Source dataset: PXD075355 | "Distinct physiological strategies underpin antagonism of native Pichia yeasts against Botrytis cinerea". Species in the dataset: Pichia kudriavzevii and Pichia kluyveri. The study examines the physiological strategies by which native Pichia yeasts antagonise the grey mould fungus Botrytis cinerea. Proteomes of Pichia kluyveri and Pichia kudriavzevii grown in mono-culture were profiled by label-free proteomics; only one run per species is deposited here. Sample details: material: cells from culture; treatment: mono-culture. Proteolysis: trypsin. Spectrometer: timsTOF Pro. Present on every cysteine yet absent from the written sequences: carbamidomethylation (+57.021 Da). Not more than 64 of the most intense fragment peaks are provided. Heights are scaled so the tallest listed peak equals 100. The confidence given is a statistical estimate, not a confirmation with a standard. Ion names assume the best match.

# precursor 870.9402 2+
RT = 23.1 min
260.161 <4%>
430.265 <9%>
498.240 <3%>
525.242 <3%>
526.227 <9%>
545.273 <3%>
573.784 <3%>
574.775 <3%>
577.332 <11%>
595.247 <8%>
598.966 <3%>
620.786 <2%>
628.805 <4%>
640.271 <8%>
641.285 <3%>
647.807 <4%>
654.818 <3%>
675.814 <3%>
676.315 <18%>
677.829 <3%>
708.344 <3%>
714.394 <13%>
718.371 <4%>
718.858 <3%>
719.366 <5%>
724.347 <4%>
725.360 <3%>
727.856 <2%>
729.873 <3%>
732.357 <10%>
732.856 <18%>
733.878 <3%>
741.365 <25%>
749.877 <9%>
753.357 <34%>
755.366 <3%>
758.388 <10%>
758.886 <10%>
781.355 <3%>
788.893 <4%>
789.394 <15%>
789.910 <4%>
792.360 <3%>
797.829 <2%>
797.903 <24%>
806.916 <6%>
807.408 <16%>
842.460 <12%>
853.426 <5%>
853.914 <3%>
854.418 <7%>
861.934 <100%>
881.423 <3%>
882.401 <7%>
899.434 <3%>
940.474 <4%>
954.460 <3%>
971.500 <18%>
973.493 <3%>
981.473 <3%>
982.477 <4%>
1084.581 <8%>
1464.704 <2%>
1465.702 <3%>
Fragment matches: y(2)+ 260.161 | y(4)+ 430.265 | y(5)+ 577.332 | y(6)+ 714.394 | y(7)+ 842.460 | y(8)+ 971.500 | y(9)+ 1084.581 | y(12)++ 729.873 | y(13)++ 758.388 | y(14)++ 806.916 | b(8)+ 899.434 | b(13)++ 741.365 | b(14)++ 797.903 | y(8)-NH3+ 954.460 | y(13)-NH3++ 749.877 | b(5)-H2O+ 525.242 | b(5)-NH3+ 526.227 | b(6)-NH3+ 640.271 | b(7)-NH3+ 753.357 | b(8)-H2O+ 881.423 | b(8)-NH3+ 882.401 | b(11)-NH3++ 647.807 | b(12)-H2O++ 675.814 | b(12)-NH3++ 676.315 | b(13)-NH3+ 1464.704 | b(13)-H2O++ 732.357 | b(13)-NH3++ 732.856 | b(14)-H2O++ 788.893 | b(14)-NH3++ 789.394 | precursor-H2O++ 861.934 | y(13)++ iso1 758.886 | b(13)-NH3+ iso1 1465.702
First choice: QPGPYNIEQHFGIIQ 0.99
Modifications: none
Molecular formula: C80H117N21O23
Precursor mass error: +1.6 ppm
Bonds covered: 11 of 14
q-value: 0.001
Termini: one end was not made by the enzyme